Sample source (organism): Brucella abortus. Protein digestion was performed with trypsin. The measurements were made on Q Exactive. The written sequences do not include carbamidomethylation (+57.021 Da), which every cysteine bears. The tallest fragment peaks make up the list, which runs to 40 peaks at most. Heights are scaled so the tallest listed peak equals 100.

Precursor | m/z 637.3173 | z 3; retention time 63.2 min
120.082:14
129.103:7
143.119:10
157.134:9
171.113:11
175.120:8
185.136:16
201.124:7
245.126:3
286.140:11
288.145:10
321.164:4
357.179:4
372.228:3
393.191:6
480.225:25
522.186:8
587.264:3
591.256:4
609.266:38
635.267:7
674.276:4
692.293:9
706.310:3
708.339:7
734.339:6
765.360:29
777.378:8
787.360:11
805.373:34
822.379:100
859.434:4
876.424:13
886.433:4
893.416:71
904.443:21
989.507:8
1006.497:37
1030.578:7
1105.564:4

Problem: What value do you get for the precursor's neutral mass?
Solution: 1908.930 Da, calculated as (m/z − 1.00728) × 3.

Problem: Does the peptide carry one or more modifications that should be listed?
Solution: None.

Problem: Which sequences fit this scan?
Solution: VAFGSDDLVIAGGVESMSR
How sure: near certain

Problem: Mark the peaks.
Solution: [(175.120, "y1"), (393.191, "y3"), (480.225, "y4"), (609.266, "y5"), (708.339, "y6"), (765.360, "y7"), (822.379, "y8"), (893.416, "y9"), (1006.497, "y10"), (1105.564, "y11"), (171.113, "b2"), (692.293, "b7"), (805.373, "b8"), (904.443, "b9"), (245.126, "y2-NH3"), (591.256, "y5-H2O"), (674.276, "b7-H2O"), (787.360, "b8-H2O"), (886.433, "b9-H2O"), (143.119, "a2"), (777.378, "a8"), (286.140, "int GVE"), (120.082, "F immonium")]

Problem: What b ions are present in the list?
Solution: b2, b7, b8 and b9.

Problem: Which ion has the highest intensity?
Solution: Assignment for m/z 822.379: y8, i.e. the last 8 residues (GGVESMSR), charge 1+.